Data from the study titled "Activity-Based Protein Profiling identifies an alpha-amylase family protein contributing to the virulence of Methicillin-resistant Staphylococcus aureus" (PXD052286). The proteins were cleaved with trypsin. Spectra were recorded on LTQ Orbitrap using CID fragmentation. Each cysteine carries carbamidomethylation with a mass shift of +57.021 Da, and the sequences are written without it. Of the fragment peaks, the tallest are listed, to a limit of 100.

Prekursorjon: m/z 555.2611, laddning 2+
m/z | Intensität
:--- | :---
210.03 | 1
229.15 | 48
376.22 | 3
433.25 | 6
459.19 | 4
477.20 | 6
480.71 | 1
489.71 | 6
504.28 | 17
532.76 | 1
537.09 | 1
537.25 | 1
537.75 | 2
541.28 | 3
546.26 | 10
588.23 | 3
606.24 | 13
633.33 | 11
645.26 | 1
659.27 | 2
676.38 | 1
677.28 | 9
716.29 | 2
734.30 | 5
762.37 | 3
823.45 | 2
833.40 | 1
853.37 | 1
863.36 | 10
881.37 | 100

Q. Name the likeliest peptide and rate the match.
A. {"EFAEEAGFPL": 0.99}

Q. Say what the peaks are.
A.
y2+	229.15
y3+	376.22
y4+	433.25
y5+	504.28
y6+	633.33
y7+	762.37
y8+	833.40
b4+	477.20
b5+	606.24
b6+	677.28
b7+	734.30
b8+	881.37
b4-H2O+	459.19
b5-H2O+	588.23
b6-H2O+	659.27
b7-H2O+	716.29
b8-H2O+	863.36
a8+	853.37
parent-H2O++	546.26

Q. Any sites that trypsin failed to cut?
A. Missed cleavages: none.